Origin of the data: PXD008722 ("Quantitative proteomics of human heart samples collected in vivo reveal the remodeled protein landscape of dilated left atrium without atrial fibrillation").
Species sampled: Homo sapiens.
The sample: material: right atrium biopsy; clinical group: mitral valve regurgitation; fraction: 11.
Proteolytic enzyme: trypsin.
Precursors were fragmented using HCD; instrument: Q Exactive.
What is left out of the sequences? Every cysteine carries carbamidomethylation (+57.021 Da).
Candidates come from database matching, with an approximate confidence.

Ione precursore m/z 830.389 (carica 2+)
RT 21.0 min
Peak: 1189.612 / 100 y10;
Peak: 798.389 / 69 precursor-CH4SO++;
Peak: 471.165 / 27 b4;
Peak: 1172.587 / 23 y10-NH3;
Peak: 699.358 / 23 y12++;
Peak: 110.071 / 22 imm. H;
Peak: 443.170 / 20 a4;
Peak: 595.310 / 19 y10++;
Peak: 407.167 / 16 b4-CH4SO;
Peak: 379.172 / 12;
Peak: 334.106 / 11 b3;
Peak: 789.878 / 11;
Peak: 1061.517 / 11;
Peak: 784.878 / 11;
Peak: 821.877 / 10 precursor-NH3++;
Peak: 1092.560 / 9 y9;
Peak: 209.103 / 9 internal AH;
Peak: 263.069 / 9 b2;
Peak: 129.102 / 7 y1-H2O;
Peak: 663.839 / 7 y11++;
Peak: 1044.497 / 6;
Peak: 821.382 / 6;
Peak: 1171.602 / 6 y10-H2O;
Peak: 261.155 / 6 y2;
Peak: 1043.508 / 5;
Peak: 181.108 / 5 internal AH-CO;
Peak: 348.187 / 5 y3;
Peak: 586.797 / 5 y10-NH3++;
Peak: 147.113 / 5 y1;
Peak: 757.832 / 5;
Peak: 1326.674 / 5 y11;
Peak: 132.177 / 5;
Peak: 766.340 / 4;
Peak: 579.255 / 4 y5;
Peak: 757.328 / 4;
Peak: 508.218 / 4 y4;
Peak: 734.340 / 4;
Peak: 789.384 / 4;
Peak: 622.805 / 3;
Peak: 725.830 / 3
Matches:
1) M[Oxidation]DAHPPRLFACSNK 0.99
Modifications: oxidation on M1 | Calculated mass: 1658.7657 Da | Cleavages seen: 9 of 13 | Precursor neutral mass: 1658.763 Da | Order not shown by the fragments: M1-D2, P6-F9